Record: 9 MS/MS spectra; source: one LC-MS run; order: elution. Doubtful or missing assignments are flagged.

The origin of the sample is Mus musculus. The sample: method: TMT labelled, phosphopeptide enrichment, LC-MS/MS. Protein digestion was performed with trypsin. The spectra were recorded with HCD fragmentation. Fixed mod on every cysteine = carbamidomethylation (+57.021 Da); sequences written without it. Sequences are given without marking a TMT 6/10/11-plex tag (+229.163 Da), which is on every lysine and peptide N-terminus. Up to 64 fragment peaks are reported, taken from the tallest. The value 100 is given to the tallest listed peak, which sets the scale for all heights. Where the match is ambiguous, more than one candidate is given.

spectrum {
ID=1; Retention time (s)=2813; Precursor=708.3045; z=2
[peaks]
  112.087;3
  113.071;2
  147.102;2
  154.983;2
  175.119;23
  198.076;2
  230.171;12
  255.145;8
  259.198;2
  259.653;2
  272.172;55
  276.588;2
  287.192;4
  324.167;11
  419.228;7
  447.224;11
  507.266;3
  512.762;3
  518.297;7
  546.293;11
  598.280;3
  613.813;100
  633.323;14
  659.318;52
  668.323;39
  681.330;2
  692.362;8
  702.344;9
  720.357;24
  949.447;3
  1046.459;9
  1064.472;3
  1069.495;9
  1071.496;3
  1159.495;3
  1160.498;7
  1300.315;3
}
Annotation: 175.119: y1, 272.172: y2, 287.192: b1, 447.224: b2, 546.293: b3, 633.323: b4, 720.357: b5, 255.145: y2-NH3, 598.280: y5-H3PO4, 702.344: b5-H2O, 1046.459: b8-H3PO4, 259.198: a1, 419.228: a2, 518.297: a3, 692.362: a5, 659.318: p-H3PO4 2+, 112.087: Imm-R-NH3, 230.171: intact tag
Top hit: GCVSSPCS[+79.9663]PR
Estimated confidence: 99%
Alternative assignments: nothing close
Elemental formula: C50[13C]4H92N16[15N]O21PS2
Error: +0.5 ppm
Taxon: Mus musculus

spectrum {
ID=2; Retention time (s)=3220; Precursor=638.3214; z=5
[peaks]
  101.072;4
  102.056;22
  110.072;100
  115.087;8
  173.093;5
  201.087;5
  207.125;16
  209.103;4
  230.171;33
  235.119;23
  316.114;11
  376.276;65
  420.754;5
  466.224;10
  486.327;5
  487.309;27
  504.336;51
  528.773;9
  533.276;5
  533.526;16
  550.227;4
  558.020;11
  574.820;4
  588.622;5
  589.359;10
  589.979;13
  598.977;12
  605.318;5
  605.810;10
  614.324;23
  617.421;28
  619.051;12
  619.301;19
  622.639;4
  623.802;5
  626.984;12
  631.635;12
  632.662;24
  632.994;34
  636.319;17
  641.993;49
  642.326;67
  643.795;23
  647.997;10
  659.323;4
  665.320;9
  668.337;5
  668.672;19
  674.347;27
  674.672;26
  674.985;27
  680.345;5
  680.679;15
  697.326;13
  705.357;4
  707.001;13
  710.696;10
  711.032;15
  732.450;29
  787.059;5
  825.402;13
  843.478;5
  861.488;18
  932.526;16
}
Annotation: 376.276: y1, 504.336: y2, 617.421: y3, 732.450: y4, 861.488: y5, 932.526: y6, 588.622: b13 3+, 631.635: b14 3+, 707.001: b16 3+, 486.327: y2-H2O, 487.309: y2-NH3, 843.478: y5-H2O, 574.820: y8-H2O 2+, 420.754: b5-H3PO4 2+, 614.324: b9-H3PO4 2+, 316.114: internal AED, 550.227: internal PHAED, 101.072: Imm-Q, 102.056: Imm-E, 110.072: Imm-H, 230.171: intact tag
Top hit: RRTQS[+79.9663]SGQDGRPQEEPHAEDLQK
Estimated confidence: 60%
Alternative assignments: RRT[+79.9663]QSSGQDGRPQEEPHAEDLQK - 35%; RRTQSS[+79.9663]GQDGRPQEEPHAEDLQK - 5%
Localization is not certain.
Taxon: Mus musculus

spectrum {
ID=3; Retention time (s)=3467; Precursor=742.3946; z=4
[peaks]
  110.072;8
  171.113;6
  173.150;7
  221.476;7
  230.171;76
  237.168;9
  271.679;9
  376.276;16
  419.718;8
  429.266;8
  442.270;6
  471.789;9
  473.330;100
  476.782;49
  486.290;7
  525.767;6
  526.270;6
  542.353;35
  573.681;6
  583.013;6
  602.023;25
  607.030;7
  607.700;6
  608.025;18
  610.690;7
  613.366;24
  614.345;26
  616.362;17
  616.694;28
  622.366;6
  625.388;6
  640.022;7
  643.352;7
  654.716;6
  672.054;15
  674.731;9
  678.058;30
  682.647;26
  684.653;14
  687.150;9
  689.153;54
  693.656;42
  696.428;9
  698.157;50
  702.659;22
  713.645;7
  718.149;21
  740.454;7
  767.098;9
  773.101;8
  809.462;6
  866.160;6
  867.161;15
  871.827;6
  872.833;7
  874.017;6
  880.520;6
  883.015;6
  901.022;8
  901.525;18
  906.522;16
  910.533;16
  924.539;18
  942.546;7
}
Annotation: 376.276: y1, 473.330: y2, 237.168: y2 2+, 419.718: y5 2+, 429.266: b2, 486.290: b3, 614.345: b4, 442.270: b6 2+, 525.767: b7 2+, 542.353: y3-H3PO4, 271.679: y3-H3PO4 2+, 740.454: y5-H3PO4, 924.539: y7-H3PO4, 476.782: b7-H3PO4 2+, 110.072: Imm-H, 230.171: intact tag, 526.270: b7 2+ 13C
Top hit: AQGQIRS[+79.9663]PTKTHTPSPTS[+79.9663]PK
Estimated confidence: 90%
Alternative assignments: AQGQIRSPTKTHT[+79.9663]PSPTS[+79.9663]PK - 5%
Localization is not certain.
Elemental formula: C114[13C]12H213N32[15N]3O42P2
Error: +3.3 ppm
Taxon: Mus musculus

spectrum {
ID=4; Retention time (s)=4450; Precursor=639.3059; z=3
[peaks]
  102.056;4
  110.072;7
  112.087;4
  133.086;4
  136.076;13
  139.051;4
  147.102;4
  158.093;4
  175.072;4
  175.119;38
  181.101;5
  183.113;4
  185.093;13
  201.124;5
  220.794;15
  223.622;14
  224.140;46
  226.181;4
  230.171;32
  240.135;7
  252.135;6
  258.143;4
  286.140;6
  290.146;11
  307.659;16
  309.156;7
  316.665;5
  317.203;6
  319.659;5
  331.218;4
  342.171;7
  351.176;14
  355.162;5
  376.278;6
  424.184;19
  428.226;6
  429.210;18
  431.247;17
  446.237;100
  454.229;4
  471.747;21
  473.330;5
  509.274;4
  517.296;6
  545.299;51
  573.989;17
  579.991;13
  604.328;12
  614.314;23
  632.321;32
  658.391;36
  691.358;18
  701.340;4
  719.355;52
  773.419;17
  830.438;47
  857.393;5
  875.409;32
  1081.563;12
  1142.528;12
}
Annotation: 175.119: y1, 446.237: y4, 223.622: y4 2+, 658.391: y6, 773.419: y7, 830.438: y8, 317.203: b1, 431.247: b3, 632.321: b5, 719.355: b6, 158.093: y1-NH3, 428.226: y4-H2O, 429.210: y4-NH3, 614.314: b5-H2O, 701.340: b6-H2O, 875.409: b8-H3PO4, 604.328: a5, 691.358: a6, 175.072: internal SS, 185.093: internal PS, 286.140: internal LGD, 112.087: Imm-R-NH3, 230.171: intact tag
Top hit: SGGNSSSS[+79.9663]LGDIVPSSR
Estimated confidence: 55%
Alternative assignments: SGGNSSS[+79.9663]SLGDIVPSSR - 25%; SGGNSS[+79.9663]SSLGDIVPSSR - 15%
Localization is not certain.
Taxon: Mus musculus

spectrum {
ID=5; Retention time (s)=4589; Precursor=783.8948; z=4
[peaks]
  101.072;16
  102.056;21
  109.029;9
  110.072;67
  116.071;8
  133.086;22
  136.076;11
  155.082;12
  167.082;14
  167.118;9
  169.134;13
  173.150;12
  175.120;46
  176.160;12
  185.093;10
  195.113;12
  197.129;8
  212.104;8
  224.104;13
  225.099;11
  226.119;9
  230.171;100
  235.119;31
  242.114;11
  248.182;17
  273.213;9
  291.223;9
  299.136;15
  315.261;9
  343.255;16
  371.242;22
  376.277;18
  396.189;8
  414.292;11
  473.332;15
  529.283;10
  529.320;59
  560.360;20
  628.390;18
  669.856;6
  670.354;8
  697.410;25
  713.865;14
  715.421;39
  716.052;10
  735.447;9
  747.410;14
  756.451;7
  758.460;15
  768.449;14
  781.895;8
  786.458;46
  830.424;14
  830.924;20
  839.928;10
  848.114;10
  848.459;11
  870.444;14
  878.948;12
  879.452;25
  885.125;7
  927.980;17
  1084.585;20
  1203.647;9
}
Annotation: 175.120: y1, 371.242: y3, 343.255: b1, 414.292: b2, 529.320: b3, 628.390: b4, 715.421: b5, 786.458: b6, 1084.585: b10, 669.856: y13-H3PO4 2+, 781.895: y15-H3PO4 2+, 830.424: y16-H3PO4 2+, 878.948: y17-H3PO4 2+, 697.410: b5-H2O, 768.449: b6-H2O, 315.261: a1, 758.460: a6, 155.082: internal GP, 167.082: internal PS-H2O, 167.118: internal PP-CO, 169.134: internal PV-CO, 185.093: internal PS, 195.113: internal PP, 197.129: internal PV, 212.104: internal GGP, 224.104: internal PSG-H2O, 225.099: internal HS, 235.119: internal PH, 242.114: internal PSG, 299.136: internal PSGG, 396.189: internal PSGGP, 110.072: Imm-H, 136.076: Imm-Y, 230.171: intact tag, 670.354: y13-H3PO4 2+ 13C, 830.924: y16-H3PO4 2+ 13C, 879.452: y17-H3PO4 2+ 13C
Top hit: LADVSAPSGGPPPPHSPYSGPPSRGS[+79.9663]PVR
Estimated confidence: 55%
Alternative assignments: LADVSAPSGGPPPPHSPYSGPPS[+79.9663]RGSPVR - 15%; LADVSAPSGGPPPPHS[+79.9663]PYSGPPSRGSPVR - 10%; LADVSAPSGGPPPPHSPYS[+79.9663]GPPSRGSPVR - 10%
Localization is not certain.
Taxon: Mus musculus

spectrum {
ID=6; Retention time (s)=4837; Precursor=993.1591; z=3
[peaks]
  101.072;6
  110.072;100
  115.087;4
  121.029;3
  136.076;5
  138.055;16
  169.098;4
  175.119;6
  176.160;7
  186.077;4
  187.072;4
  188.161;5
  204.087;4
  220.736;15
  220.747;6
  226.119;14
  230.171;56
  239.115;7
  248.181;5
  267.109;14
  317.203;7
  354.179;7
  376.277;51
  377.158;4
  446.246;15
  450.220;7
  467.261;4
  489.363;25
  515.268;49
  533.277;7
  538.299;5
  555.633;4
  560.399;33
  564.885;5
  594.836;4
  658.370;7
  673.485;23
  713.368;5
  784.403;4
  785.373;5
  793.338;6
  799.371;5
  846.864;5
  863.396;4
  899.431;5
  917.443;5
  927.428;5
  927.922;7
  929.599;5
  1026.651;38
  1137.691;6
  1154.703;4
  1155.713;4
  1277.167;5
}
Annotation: 376.277: y1, 489.363: y2, 560.399: y3, 673.485: y4, 929.599: y6, 1026.651: y7, 1154.703: y8, 317.203: b1, 446.246: b2, 1137.691: y8-NH3, 515.268: b3-H3PO4, 713.368: b5-H3PO4, 793.338: b5-H2O, 784.403: b6-H3PO4, 899.431: b7-H3PO4, 863.396: b15-H3PO4 2+, 927.428: b16-H3PO4 2+, 187.072: internal AD, 226.119: internal QP, 239.115: internal HE-CO, 267.109: internal HE, 354.179: internal QPQ, 467.261: internal PQQI, 538.299: internal PQQIA, 101.072: Imm-Q, 110.072: Imm-H, 230.171: intact tag, 927.922: b16-H3PO4 2+ 13C, 1155.713: y8 13C
Top hit: SES[+79.9663]PTADSDASSLHEQPQQIAIK
Estimated confidence: 70%
Alternative assignments: SESPT[+79.9663]ADSDASSLHEQPQQIAIK - 10%; SESPTADS[+79.9663]DASSLHEQPQQIAIK - 10%
Localization is not certain.
Taxon: Mus musculus

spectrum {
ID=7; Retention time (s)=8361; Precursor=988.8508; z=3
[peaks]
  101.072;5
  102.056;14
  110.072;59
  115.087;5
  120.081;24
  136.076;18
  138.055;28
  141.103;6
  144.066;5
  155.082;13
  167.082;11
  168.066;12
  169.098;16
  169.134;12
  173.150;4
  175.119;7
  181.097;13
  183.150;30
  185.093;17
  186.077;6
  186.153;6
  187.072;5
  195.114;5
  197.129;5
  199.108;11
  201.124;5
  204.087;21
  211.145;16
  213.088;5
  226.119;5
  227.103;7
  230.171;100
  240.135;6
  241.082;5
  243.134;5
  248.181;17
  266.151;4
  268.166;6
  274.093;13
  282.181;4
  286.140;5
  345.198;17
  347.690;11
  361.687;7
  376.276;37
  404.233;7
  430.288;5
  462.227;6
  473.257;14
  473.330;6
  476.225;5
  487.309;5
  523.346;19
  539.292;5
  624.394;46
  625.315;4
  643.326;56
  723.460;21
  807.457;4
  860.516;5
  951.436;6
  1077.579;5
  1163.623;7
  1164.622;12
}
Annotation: 376.276: y1, 523.346: y2, 624.394: y3, 723.460: y4, 860.516: y5, 1163.623: y8, 345.198: b1, 473.257: b2, 951.436: b6, 643.326: b4-H3PO4, 268.166: internal GPL, 286.140: internal VEG, 101.072: Imm-Q, 102.056: Imm-E, 110.072: Imm-H, 120.081: Imm-F, 230.171: intact tag
Top hit: DQST[+79.9663]PIIEVEGPLLSDTHVTFK
Estimated confidence: 75%
Alternative assignments: DQS[+79.9663]TPIIEVEGPLLSDTHVTFK - 15%
Localization is not certain.
Taxon: Mus musculus

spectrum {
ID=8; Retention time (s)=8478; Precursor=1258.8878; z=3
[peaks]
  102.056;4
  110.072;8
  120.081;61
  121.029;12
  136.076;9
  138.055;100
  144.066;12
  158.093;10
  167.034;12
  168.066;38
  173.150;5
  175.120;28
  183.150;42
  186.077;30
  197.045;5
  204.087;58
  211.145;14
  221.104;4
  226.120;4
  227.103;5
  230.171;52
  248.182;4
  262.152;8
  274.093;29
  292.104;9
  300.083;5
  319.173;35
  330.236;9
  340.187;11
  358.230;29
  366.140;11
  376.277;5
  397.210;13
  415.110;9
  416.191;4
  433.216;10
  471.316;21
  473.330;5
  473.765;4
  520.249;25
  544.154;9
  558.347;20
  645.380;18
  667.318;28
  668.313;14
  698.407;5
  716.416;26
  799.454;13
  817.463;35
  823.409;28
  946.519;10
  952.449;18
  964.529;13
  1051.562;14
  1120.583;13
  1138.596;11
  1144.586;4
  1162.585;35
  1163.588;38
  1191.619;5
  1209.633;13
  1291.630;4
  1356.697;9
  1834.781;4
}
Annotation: 175.120: y1, 262.152: y2, 319.173: y3, 433.216: y4, 520.249: y5, 667.318: y6, 823.409: y8, 952.449: y9, 1162.585: y11, 1291.630: y12, 358.230: b1, 471.316: b2, 558.347: b3, 645.380: b4, 716.416: b5, 817.463: b6, 964.529: b7, 1051.562: b8, 1138.596: b9, 1209.633: b10, 1356.697: b11, 158.093: y1-NH3, 416.191: y4-NH3, 1144.586: y11-H2O, 1834.781: y17-H3PO4, 698.407: b5-H2O, 799.454: b6-H2O, 946.519: b7-H2O, 1120.583: b9-H2O, 1191.619: b10-H2O, 330.236: a1, 183.150: internal PI-CO, 211.145: internal PI, 227.103: internal EP, 340.187: internal EPI, 397.210: internal PIEG, 102.056: Imm-E, 120.081: Imm-F, 230.171: intact tag, 1163.588: y11 13C
Top hit: QLSSATFSSAFSDNGLDS[+79.9663]DDEEPIEGVFSNGSR
Estimated confidence: 60%
Alternative assignments: QLSSATFSSAFS[+79.9663]DNGLDSDDEEPIEGVFSNGSR - 40%
Localization is not certain.
Taxon: Mus musculus

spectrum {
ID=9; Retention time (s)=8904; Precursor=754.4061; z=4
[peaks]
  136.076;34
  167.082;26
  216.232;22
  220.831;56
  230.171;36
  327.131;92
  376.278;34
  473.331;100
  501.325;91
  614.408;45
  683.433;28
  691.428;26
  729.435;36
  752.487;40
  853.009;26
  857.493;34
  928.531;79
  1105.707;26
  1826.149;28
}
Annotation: 376.278: y1, 473.331: y2, 501.325: b3, 614.408: b4, 729.435: b5, 857.493: b6, 928.531: b7, 752.487: y5-H3PO4, 327.131: internal PND, 136.076: Imm-Y, 230.171: intact tag
Top hit: ASLLDQALPNDVLFSSTYPS[+79.9663]LPK
Estimated confidence: 85%
Alternative assignments: nothing close
Elemental formula: C129[13C]8H219N28[15N]2O43P
Error: +4.4 ppm
Taxon: Mus musculus